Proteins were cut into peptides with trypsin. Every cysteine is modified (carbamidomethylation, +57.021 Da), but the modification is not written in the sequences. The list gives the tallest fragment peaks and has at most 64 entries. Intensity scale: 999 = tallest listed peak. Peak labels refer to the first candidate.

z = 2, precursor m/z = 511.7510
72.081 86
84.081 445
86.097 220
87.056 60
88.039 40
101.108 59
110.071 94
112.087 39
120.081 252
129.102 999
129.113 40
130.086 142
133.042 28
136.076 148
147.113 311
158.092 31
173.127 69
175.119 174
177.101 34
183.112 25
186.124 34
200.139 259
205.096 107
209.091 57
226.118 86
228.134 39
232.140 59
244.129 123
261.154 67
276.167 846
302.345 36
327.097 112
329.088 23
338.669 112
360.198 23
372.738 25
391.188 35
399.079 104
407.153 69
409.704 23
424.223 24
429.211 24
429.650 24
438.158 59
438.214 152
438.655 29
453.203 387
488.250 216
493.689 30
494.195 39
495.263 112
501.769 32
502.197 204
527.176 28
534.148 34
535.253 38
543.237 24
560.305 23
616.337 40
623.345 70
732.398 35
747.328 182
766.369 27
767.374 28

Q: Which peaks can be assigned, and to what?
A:
175.119  y1
276.167  y2
391.188  y3
488.250  y4
616.337  y5
409.704  y7++
438.214  y8++
205.096  b2
407.153  b4
535.253  b5
747.328  b7
158.092  y1-NH3
429.211  y8-H2O++
177.101  a2
84.081  imm. K-NH3
88.039  imm. D
101.108  imm. K
112.087  imm. R-NH3
120.081  imm. F
129.113  imm. R

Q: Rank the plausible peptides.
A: FGSDKPDTR - 0.99

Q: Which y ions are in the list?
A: y1, y2, y3, y4, y5, y7 and y8.

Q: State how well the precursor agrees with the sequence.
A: The error is +4.5 ppm, given a calculated m/z of 511.7487.

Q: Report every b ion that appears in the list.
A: b2, b4, b5 and b7.